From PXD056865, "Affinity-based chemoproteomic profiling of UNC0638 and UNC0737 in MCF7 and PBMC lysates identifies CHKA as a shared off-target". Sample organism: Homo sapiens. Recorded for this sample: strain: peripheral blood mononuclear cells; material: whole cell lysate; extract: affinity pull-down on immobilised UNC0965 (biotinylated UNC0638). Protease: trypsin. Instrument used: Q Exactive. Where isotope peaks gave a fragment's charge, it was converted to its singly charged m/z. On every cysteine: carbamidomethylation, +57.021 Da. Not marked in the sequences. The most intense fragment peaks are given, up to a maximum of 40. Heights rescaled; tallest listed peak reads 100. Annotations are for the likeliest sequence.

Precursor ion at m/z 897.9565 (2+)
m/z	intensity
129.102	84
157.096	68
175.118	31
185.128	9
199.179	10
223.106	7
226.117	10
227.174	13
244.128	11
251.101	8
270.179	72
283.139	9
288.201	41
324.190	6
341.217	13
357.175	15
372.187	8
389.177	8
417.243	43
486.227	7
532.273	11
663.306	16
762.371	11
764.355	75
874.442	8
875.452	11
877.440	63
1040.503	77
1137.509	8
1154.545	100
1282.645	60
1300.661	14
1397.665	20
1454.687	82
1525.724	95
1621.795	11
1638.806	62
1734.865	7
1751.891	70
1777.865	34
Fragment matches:
m/z 129.102: a1
m/z 157.096: b1
m/z 175.118: y1
m/z 185.128: LA internal
m/z 244.128: DK internal
m/z 270.179: b2
m/z 288.201: y2
m/z 341.217: b3
m/z 357.175: LAGD internal
m/z 372.187: AGDK internal
m/z 417.243: y3
m/z 532.273: y4
m/z 663.306: y5
m/z 764.355: y6
m/z 877.440: y7
m/z 1040.503: y8
m/z 1137.509: y9-NH3
m/z 1154.545: y9
m/z 1282.645: y10
m/z 1397.665: y11
m/z 1454.687: y12
m/z 1525.724: y13
m/z 1621.795: y14-NH3
m/z 1638.806: y14
Possible peptides:
  (+43.01)-ILAGDKNYITMDELR, 90%
Modified residues: carbamylation on the N-terminus | Formula: C77H127N21O26S | Calculated mass: 1793.8982 Da | Share of listed intensity explained: 82% | Species: Homo sapiens | Neutral mass: 1793.898 Da